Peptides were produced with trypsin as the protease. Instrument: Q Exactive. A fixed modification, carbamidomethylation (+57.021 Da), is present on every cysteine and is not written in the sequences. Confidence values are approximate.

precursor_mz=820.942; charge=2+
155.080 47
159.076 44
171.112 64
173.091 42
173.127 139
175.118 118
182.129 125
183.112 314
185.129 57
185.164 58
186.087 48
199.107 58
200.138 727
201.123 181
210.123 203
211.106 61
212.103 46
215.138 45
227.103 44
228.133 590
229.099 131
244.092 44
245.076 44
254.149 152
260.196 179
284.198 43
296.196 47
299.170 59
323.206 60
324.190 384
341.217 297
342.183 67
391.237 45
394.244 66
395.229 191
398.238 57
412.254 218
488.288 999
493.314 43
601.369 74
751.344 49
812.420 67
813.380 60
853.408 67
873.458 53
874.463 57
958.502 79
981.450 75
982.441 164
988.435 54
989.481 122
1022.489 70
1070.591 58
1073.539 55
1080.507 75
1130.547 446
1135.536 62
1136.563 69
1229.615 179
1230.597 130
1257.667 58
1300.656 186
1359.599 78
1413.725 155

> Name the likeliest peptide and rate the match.
QVIAVGDGANDIPMLK
Reliability: very likely, 90%

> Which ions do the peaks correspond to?
488.288 → y4+
200.138 → a2+
228.133 → b2+
1130.547 → y11+
324.190 → b3-NH3+
341.217 → b3+
412.254 → b4+
210.123 → b2-H2O+
395.229 → b4-NH3+
1300.656 → y13+
1229.615 → y12+
260.196 → y2+
1413.725 → y14+
229.099 → int. PM
958.502 → y9+
601.369 → y5+
1022.489 → b11-H2O+
1136.563 → b12-NH3+
812.420 → precursor-NH3++
342.183 → int. IPM
394.244 → b4-H2O+
171.112 → int. AV
211.106 → b2-NH3+
323.206 → b3-H2O+
185.129 → int. IA
1073.539 → y10+
186.087 → int. AN
391.237 → y3+
244.092 → int. DGA
284.198 → int. VIA
493.314 → b5-H2O+

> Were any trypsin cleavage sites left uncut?
None were missed.

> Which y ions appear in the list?
y2, y3, y4, y5, y9, y10, y11, y12, y13 and y14.

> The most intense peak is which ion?
The peak at m/z 488.288 is assigned to y4+, which represents the last 4 residues (PMLK), charge 1+.

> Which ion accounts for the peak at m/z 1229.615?
The peak at m/z 1229.615 is y12+: the last 12 residues (VGDGANDIPMLK), charge 1+.